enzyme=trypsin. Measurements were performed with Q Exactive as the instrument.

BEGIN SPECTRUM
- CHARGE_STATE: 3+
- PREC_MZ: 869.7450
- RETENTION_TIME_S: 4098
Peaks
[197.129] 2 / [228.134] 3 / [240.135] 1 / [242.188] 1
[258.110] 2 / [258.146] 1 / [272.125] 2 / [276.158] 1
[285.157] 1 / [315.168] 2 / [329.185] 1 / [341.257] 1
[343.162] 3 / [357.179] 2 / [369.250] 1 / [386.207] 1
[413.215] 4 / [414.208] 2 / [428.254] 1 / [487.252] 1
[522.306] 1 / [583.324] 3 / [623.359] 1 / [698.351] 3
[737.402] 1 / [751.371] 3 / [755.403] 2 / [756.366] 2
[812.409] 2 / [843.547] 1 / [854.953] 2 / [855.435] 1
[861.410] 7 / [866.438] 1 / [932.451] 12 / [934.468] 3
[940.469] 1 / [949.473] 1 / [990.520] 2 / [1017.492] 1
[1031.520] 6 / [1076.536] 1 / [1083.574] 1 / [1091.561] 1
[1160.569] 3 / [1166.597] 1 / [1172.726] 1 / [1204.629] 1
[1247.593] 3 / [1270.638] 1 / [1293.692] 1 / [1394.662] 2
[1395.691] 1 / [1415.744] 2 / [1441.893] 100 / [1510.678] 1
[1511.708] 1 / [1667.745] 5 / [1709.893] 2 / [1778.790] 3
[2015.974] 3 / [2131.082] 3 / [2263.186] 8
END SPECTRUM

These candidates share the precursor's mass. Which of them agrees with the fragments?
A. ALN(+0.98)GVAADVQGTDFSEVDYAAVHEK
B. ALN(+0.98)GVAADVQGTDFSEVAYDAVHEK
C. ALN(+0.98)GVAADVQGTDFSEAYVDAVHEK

B. Looking at matched b and y ions, we get 12 for A, 14 for B and 12 for C.

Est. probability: 0.90
Fragment annotation: 228.13 = int(GVA) | 258.11 = int(AAD) | 258.15 = y_2-H2O | 272.13 = int(N(+0.98)GV) | 276.16 = y_2 | 285.16 = int(VQG) | 329.19 = a_4 | 343.16 = int(DVQ) | 357.18 = b_4 | 386.21 = int(VQGT) | 413.22 = y_3 | 583.32 = y_5 | 698.35 = y_6 | 812.41 = b_9 | 861.41 = y_7 | 932.45 = y_8 | 940.47 = b_10 | 1031.52 = y_9 | 1160.57 = y_10 | 1247.59 = y_11 | 1394.66 = y_12 | 1667.75 = y_15 | 1778.79 = y_16-NH3